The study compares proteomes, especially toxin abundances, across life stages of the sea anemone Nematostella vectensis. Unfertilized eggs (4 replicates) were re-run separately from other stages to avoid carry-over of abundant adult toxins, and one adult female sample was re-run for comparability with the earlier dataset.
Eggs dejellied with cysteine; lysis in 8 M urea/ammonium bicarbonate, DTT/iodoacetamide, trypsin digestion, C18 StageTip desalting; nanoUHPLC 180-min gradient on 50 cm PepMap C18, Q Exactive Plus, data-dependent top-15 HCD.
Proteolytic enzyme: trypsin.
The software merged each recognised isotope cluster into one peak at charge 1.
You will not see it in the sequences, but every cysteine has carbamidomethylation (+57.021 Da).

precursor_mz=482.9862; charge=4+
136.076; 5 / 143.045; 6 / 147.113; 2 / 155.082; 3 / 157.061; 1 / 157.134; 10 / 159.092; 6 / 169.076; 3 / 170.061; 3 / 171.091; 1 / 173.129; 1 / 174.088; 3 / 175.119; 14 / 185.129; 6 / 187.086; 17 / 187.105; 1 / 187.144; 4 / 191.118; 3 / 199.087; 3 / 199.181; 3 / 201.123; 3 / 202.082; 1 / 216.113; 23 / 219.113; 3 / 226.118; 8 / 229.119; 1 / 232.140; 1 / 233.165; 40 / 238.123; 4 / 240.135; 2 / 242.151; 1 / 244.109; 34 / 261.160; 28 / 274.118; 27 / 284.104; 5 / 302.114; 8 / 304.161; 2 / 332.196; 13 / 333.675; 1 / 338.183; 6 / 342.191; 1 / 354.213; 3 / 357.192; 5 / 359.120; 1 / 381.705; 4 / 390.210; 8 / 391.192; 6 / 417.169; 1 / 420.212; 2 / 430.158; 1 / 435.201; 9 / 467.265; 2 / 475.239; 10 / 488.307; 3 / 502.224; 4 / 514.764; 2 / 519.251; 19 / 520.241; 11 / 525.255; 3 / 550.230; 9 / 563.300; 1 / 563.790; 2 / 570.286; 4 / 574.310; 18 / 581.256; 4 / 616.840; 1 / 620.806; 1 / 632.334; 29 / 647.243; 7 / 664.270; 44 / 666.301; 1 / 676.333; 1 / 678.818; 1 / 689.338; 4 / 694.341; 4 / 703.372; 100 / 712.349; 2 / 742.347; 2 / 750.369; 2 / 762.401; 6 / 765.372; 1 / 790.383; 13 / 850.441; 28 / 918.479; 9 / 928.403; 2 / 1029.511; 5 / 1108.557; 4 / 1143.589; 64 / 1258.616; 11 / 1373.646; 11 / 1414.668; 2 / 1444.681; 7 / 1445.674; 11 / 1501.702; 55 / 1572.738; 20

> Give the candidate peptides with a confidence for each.
GWLAGADDPQKTDVHYR
ID confidence: very strong, 99%

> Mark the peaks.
{"175.119": "y1", "338.183": "y2", "475.239": "y3", "238.123": "y3(2+)", "574.310": "y4", "689.338": "y5", "790.383": "y6", "918.479": "y7", "1143.589": "y9", "1258.616": "y10", "420.212": "y10(3+)", "1373.646": "y11", "1444.681": "y12", "1501.702": "y13", "1572.738": "y14", "244.109": "b2", "357.192": "b3", "620.806": "b12(2+)", "1029.511": "y8-NH3", "514.764": "y8-H2O(2+)", "563.790": "y9-NH3(2+)", "678.818": "y11-NH3(2+)", "742.347": "y13-H2O(2+)", "216.113": "a2", "242.151": "LAG internal", "354.213": "PQK internal", "359.120": "GADD internal", "570.286": "PQKTD internal", "136.076": "Y immonium", "159.092": "W immonium", "1445.674": "y12+i"}

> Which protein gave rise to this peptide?
C2 domain-containing protein (NEMVEDRAFT_v1g170650, A7SHC3), residues 214 to 230.

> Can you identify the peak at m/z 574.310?
The annotation at m/z 574.310 is y4, which stands for the last 4 residues (VHYR), charge 1+.

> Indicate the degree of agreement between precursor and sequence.
From the calculated m/z, 482.9867, an error of -1.0 ppm follows.